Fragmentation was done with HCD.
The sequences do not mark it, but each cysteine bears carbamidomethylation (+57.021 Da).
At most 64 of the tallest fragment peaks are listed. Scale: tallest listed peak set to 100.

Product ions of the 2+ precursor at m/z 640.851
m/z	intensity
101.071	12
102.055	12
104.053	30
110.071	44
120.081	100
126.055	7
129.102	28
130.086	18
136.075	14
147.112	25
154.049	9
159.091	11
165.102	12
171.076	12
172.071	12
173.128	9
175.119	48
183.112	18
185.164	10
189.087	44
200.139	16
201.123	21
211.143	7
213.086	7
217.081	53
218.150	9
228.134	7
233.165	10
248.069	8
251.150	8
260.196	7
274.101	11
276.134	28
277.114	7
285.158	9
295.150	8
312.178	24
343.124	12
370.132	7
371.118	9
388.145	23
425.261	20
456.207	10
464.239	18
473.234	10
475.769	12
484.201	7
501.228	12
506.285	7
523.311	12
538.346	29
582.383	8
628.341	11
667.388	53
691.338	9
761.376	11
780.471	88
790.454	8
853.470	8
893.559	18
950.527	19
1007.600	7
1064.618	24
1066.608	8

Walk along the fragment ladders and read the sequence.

The uncharged mass of the precursor at m/z 640.851 (2+) is 1279.687 Da.

The y-ion series, read from the C-terminus, with a start of 19.018 (water plus a proton):
y1 175.119: +156.101 = R
y2 312.178: +137.059 = H
y3 425.261: +113.083 = L/I
y4 538.346: +113.085 = L/I
y5 667.388: +129.042 = E
y6 780.471: +113.083 = L/I
y7 893.559: +113.088 = L/I
y8 1007.600: +114.041 = N
y9 1064.618: +57.018 = G
Gap from the last y ion to MH+: 216.08 = a gap, perhaps D + T, or E + S

b fragments, read from the N-terminus, starting with one proton (1.007):
b2 217.081: +216.074 = a gap, perhaps D + T, or E + S
b3 274.101: +57.020 = G
b4 388.145: +114.044 = N
b5 501.228: +113.083 = L/I

That gives <gap 216.074>GNLLELLHR; these steps do not settle the rest. I and L are not distinguished.

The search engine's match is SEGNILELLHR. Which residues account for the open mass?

216.074: SE, 216.075 by calculation
The whole peptide comes to 1279.688 Da, against 1279.687 measured.

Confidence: confident
Fragment annotation: 102.06 is immonium E, 110.07 is immonium H, 172.07 is int GN, 175.12 is y1, 189.09 is a2, 200.14 is int NI-CO, 217.08 is b2, 228.13 is int NI, 251.15 is int LH, 274.10 is b3, 285.16 is int GNI, 295.15 is y2-NH3, 312.18 is y2, 370.13 is b4-H2O, 371.12 is b4-NH3, 388.15 is b4, 425.26 is y3, 473.23 is a5, 484.20 is b5-NH3, 501.23 is b5, 538.35 is y4, 667.39 is y5, 780.47 is y6, 893.56 is y7, 1007.60 is y8, 1064.62 is y9